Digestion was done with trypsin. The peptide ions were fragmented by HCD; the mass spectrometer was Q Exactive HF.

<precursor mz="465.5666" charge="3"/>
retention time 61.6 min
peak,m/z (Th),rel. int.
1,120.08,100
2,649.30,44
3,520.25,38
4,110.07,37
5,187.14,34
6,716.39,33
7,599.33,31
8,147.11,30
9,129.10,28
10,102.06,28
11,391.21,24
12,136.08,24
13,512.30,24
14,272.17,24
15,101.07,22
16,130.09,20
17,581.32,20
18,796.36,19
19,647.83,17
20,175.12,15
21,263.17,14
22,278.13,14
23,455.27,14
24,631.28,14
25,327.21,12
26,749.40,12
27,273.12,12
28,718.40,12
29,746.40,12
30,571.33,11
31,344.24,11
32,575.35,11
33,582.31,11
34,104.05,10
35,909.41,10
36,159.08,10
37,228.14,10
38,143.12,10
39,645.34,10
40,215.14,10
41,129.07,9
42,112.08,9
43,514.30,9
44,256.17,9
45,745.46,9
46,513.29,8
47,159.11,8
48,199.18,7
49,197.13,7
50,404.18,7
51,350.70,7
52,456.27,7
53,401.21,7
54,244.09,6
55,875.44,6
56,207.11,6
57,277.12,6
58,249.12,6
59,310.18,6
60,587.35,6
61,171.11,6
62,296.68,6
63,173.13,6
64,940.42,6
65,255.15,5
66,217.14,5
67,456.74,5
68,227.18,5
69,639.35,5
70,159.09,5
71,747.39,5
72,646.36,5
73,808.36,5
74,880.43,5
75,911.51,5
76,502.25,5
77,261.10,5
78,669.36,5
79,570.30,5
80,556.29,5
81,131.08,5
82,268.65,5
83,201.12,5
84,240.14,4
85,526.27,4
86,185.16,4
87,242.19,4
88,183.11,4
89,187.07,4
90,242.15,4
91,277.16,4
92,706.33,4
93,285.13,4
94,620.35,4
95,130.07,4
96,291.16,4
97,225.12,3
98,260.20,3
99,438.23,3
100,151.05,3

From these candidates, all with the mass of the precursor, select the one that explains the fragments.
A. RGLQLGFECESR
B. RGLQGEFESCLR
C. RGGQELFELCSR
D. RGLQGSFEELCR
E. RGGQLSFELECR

D; RGLQGSFEELCR.

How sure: secure, 99%
Peak assignments: y1 at 175.12 | y2 at 278.13 | y3 at 391.21 | y4 at 520.25 | y5 at 649.30 | y6 at 796.36 | y8 at 940.42 | b3 at 327.21 | b4 at 455.27 | b4(2+) at 228.14 | b5 at 512.30 | b6 at 599.33 | b7 at 746.40 | b8 at 875.44 | y2-NH3 at 261.10 | y4-H2O at 502.25 | y5-H2O at 631.28 | b6-H2O at 581.32 | b6-H2O(2+) at 291.16 | a6 at 571.33 | a7 at 718.40 | imm Q at 101.07 | imm E at 102.06 | imm F at 120.08